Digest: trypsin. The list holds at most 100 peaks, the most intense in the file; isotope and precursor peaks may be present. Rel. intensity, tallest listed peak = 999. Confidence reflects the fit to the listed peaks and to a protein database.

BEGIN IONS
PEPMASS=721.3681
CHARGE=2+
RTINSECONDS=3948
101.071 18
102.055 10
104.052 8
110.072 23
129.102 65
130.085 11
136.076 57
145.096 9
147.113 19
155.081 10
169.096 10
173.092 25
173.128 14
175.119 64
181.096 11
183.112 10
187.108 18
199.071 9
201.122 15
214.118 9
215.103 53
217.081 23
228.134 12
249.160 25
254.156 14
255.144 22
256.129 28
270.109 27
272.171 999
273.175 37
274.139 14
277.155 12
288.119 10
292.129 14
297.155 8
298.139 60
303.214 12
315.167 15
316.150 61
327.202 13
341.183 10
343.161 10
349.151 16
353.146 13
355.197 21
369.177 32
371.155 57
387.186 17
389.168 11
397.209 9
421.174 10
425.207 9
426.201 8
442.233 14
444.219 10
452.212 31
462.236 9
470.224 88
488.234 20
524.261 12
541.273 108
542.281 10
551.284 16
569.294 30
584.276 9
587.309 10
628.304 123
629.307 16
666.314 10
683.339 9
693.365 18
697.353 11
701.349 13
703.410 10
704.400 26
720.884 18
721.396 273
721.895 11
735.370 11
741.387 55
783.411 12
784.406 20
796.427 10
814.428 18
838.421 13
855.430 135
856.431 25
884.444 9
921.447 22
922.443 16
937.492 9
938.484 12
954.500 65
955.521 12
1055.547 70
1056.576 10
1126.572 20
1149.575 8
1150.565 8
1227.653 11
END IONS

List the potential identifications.
VDTATVNLSPGDPR, probability 0.99

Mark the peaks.
internal TA-CO: 145.096
internal PG: 155.081
internal TA: 173.092
internal TV-CO: 173.128
y1: 175.119
internal TV-H2O: 183.112
a2: 187.108
internal DT-H2O: 199.071
internal TV: 201.122
internal VN: 214.118
b2: 215.103
internal DT: 217.081
internal NL: 228.134
y2-NH3: 255.144
internal TAT-H2O: 256.129
internal PGD: 270.109
y2: 272.171
y2 isotope: 273.175
internal TAT: 274.139
internal DTA: 288.119
internal TVN-H2O: 297.155
b3-H2O: 298.139
internal TVN: 315.167
b3: 316.150
internal VNL: 327.202
internal LSPG: 355.197
b4-H2O: 369.177
b4: 387.186
internal DTAT: 389.168
y4: 444.219
b5-H2O: 470.224
b5: 488.234
y5: 541.273
y5 isotope: 542.281
b6-H2O: 569.294
y6: 628.304
y6 isotope: 629.307
b7-H2O: 683.339
b7: 701.349
y7: 741.387
b8: 814.428
y8: 855.430
y8 isotope: 856.431
y9: 954.500

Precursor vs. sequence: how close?
The theoretical value, m/z 721.3677, yields a relative error of +0.5 ppm.

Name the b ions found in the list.
b2, b3, b4, b5, b7 and b8.

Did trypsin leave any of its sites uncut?
Zero.